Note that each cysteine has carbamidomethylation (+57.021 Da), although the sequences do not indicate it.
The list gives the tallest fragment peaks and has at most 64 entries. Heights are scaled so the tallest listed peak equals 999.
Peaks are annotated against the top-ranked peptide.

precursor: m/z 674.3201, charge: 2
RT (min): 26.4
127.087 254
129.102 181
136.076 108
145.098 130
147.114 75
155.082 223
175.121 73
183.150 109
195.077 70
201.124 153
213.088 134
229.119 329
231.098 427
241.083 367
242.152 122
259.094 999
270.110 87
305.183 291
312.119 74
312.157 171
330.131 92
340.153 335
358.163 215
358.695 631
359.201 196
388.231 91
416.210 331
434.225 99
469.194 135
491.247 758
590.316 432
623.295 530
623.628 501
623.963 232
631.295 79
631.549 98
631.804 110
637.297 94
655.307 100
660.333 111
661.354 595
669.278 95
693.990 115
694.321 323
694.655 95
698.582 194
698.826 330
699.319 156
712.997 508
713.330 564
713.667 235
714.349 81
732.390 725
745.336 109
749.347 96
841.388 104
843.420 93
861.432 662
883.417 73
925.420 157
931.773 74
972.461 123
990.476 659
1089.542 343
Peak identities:
129.102,y1-H2O
147.114,y1
201.124,y2-NH3
229.119,int. EV
231.098,a2
241.083,b2-H2O
242.152,int. AAV
259.094,b2
305.183,y3
312.119,int. EEA-H2O
330.131,int. EEA
340.153,b3-H2O
358.163,b3
416.210,y4-H2O
434.225,y4
469.194,b4-H2O
491.247,y5
590.316,y6
661.354,y7
669.278,b6-H2O
732.390,y8
843.420,y9-H2O
861.432,y9
972.461,y10-H2O
990.476,y10
1089.542,y11
Suggested sequence: EEVEEAAVGESAK
Estimated confidence: 99%
Calculated monoisotopic mass: 1346.6202 Da | Precursor error: +4.1 ppm | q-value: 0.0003 | Protein match: Sarcalumenin isoform X1 (SRL, A0ABM5F115) | Residues: 515-527 | Species: Pogona vitticeps | Neutral mass: 1346.626 Da

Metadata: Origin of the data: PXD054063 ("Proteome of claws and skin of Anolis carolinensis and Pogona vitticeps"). Organisms in this study: Anolis carolinensis and Pogona vitticeps. The study tests whether genes linked to claws (hair keratin homologs and epidermal differentiation complex genes EDYM1 and EDCCs) are expressed as proteins in lizard claws. Claws or claw-bearing toes and skin of the green anole and bearded dragon were compared by shotgun proteomics. Sample conditions: material: back skin. The proteins underwent trypsin digestion. The measurements used Orbitrap Exploris 480 as the mass spectrometer and HCD for fragmentation.